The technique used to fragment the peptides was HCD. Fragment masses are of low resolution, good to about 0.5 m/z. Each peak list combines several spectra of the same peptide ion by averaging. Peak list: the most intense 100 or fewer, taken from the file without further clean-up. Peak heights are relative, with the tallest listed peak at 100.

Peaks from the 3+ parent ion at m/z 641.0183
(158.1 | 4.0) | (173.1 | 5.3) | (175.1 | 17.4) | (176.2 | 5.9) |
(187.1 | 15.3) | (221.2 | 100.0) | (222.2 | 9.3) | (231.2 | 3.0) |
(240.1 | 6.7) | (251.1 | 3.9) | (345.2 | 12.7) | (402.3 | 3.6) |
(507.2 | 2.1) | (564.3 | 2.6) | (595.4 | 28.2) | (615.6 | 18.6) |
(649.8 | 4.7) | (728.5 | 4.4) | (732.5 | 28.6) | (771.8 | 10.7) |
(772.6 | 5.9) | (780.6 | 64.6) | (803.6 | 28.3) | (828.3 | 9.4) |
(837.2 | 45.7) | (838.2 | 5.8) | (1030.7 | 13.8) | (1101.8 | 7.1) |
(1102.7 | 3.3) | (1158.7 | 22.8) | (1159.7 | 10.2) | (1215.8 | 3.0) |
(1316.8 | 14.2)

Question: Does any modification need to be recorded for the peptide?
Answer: No modification to report.

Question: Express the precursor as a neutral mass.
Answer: Mass (neutral) 1920.033 Da, computed as (m/z − 1.00728) × 3.

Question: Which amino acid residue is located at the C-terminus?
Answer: R, arginine.

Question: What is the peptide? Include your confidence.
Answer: TFLSGVSAGANLAHHLAVR
Probability correct: 99%

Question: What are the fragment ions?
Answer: 221.2 a2, 780.6 y16²⁺, 837.2 y17²⁺, 732.5 y6, 803.6 y7, 595.4 y5, 1158.7 y11, 615.6 y12²⁺, 175.1 y1, 1316.8 y13, 1030.7 y9, 345.2 y3, 1159.7 y11 iso1, 828.3 y17-H2O²⁺ or y17-NH3²⁺, 1101.8 y10, 173.1 y3²⁺, 158.1 y1-NH3, 1102.7 y10 iso1, 231.2 b2-H2O

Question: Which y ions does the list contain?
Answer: y1, y3, y5, y6, y7, y9, y10, y11, y12, y13, y16 and y17.

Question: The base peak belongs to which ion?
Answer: The ion observed at m/z 221.2 is a2. It represents the first 2 residues (TF), charge 1+, minus CO.

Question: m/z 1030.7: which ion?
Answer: m/z 1030.7 is assigned as y9, that is, the last 9 residues (NLAHHLAVR), charge 1+.